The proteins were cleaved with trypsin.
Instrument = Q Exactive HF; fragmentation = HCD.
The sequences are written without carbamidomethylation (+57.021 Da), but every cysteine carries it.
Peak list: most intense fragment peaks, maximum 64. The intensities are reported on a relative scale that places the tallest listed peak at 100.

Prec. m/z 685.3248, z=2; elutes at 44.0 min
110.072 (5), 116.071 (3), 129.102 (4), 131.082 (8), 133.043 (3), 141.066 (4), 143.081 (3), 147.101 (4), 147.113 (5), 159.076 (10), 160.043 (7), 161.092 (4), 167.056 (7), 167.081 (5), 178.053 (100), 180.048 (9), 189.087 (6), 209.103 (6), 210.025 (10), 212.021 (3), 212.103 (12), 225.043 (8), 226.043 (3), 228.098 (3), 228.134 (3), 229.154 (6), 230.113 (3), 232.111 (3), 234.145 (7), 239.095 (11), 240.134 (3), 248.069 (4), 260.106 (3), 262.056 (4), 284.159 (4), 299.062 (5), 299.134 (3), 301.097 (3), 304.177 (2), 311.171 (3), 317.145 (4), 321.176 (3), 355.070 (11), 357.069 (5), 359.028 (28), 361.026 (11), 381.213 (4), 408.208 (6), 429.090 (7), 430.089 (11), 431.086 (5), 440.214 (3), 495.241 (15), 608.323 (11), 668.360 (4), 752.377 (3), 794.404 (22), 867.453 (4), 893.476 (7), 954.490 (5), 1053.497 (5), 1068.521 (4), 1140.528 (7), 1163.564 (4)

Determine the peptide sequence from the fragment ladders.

The precursor at m/z 685.3248 with charge 2+ has a neutral mass of 1368.635 Da.

Take water plus a proton (19.018) as the start and read the y series from the C-terminus:
y1 147.113: +128.095 = K
y2 234.145: +87.032 = S
y3 321.176: +87.031 = S
y4 408.208: +87.032 = S
y5 495.241: +87.033 = S
y6 608.323: +113.082 = L/I
y7 794.404: +186.081 = W
y8 893.476: +99.072 = V
y9 1053.497: +160.021 = C(+57.02)
y10 1140.528: +87.031 = S
What is left from the last y ion to MH+: 229.11 = a mass that would fit Q + T

b series | from N-terminus | start H+ (1.007):
b2 159.076: +158.069 = a mass that would fit A + S, or G + T
b3 230.113: +71.037 = A
b4 317.145: +87.032 = S

These singly charged ions give only part of the sequence: <gap 158.069>ASCVWLSSSSK. Any L could be I.

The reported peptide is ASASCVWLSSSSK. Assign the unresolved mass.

The gap of 158.069 is AS, calculated 158.069.
Calculated mass 1368.634 Da; observed 1368.635 Da.

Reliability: firm, 99%
Assignments: [(129.10, "y1-H2O"), (131.08, "a2"), (133.04, "Imm-C(cam)"), (141.07, "b2-H2O"), (147.11, "y1"), (159.08, "b2"), (212.10, "b3-H2O"), (230.11, "b3"), (234.15, "y2"), (299.13, "b4-H2O"), (317.15, "b4"), (321.18, "y3"), (408.21, "y4"), (495.24, "y5"), (608.32, "y6"), (794.40, "y7"), (893.48, "y8"), (1053.50, "y9"), (1140.53, "y10")]